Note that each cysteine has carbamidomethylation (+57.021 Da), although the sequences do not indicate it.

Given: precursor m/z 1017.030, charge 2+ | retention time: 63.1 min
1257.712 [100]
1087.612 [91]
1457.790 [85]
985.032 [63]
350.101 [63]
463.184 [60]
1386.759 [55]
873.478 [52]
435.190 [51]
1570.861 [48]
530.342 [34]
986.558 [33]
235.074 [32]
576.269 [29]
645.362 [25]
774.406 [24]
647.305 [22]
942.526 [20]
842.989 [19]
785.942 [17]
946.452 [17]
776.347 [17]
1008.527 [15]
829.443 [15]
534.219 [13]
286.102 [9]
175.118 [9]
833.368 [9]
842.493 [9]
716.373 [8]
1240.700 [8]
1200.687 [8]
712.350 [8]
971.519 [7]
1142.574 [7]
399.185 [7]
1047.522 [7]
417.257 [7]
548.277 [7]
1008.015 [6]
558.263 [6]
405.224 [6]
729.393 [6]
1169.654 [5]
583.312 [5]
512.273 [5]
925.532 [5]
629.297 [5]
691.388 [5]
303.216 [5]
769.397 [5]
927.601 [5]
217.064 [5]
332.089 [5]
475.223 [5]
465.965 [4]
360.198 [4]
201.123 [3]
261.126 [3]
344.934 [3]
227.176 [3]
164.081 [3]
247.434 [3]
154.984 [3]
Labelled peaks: {"y1": 175.118, "b2-H2O": 217.064, "internal-IL": 227.176, "b2": 235.074, "b3-CH4SO": 286.102, "y2": 303.216, "b3-H2O": 332.089, "b3": 350.101, "b4-CH4SO": 399.185, "y3": 417.257, "a4": 435.190, "b4": 463.184, "b5-CH4SO": 512.273, "y4": 530.342, "a5": 548.277, "b5-H2O": 558.263, "b5": 576.269, "b6-H2O": 629.297, "y5": 645.362, "b6": 647.305, "b7-CH4SO": 712.350, "y13 2+": 729.393, "y6": 774.406, "b7": 776.347, "y14 2+": 785.942, "b8": 833.368, "y15 2+": 842.493, "y7": 873.478, "b9": 946.452, "precursor-CH4SO 2+": 985.032, "y8": 986.558, "precursor-H2O 2+": 1008.015, "precursor-NH3 2+": 1008.527, "y9": 1087.612, "b11-H2O": 1142.574, "y10": 1200.687, "y11-NH3": 1240.700, "y11": 1257.712, "y12": 1386.759, "y13": 1457.790, "y14": 1570.861}
ID: M[Oxidation]SDILAEGITIVEDINKR
Match confidence: very strong
Formula: C86H149N23O31S
Bond coverage: 16 of 17
Protein: Syntaxin-binding protein 2 (STXBP2, Q15833)
Residues: 47-64
Taxon: Homo sapiens
Precursor neutral mass: 2032.045 Da
Residues whose order the peaks leave open: M1-S2

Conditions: The sample comes from Homo sapiens. Protein digestion was performed with trypsin. The spectra were recorded with HCD fragmentation.